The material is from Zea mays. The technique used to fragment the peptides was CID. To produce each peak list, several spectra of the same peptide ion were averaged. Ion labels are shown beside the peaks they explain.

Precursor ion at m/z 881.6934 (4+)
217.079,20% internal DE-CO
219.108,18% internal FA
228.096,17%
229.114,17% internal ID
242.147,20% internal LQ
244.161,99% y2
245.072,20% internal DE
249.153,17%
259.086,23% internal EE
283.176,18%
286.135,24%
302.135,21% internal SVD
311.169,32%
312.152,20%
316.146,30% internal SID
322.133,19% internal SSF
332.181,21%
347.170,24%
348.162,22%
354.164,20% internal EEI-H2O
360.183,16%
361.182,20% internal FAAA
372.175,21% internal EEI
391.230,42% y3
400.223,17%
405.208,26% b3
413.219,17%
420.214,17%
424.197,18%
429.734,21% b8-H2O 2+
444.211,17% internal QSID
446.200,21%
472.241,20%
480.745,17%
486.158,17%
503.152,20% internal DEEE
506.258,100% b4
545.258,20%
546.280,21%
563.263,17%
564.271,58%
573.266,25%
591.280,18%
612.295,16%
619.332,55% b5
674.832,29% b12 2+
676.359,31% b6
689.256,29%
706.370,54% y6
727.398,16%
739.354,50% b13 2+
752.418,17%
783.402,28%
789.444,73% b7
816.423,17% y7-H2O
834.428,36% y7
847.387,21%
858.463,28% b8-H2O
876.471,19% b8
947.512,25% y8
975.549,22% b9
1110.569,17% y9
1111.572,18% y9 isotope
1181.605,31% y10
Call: KFETLGLSVDEEEIFASSFAAAAYLQSIDFPK (prob. 0.99)
Matched intensity: 63%